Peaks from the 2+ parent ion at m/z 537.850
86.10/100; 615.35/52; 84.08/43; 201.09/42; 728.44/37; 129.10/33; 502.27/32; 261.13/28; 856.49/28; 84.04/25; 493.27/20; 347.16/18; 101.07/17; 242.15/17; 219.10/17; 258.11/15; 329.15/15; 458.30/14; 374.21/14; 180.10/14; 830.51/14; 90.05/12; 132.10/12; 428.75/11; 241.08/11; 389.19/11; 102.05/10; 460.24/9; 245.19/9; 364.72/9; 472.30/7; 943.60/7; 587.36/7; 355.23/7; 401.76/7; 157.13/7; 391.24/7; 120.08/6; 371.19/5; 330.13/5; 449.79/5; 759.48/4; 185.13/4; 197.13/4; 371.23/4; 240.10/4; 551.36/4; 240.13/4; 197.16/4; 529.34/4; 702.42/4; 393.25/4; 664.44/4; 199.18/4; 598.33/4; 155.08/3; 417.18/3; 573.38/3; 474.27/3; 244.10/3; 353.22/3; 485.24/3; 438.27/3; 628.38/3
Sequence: ELKKFLAIL [uncertain]
Interpreted peaks: imm(E-H2O) at 84.04; imm(K-NH3) at 84.08; imm(L/I) at 86.10; a1 at 102.05; imm(F) at 120.08; y1 at 132.10; y2 at 245.19; b3-H2O at 353.22; b3 at 371.23; b8 2+ at 472.30; precursor-NH3 2+ at 529.34; b5-H2O at 628.38; b6 at 759.48; b7 at 830.51; b8 at 943.60

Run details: Sample origin: Homo sapiens. Recorded for this sample: run type: fraction series; strain: SK-N-MC expressing HLA-A*02:01; material: cells; health: Ewing sarcoma; treatment: interferon gamma; dose: 100 IU/mL; time: 24 h; extract: HLA class I peptides (bb7.2 immunoprecipitation); fraction: 7. Was there a digestion step? No, the peptides were measured without protease treatment. Fragmentation was carried out by HCD, with Orbitrap Fusion as the instrument.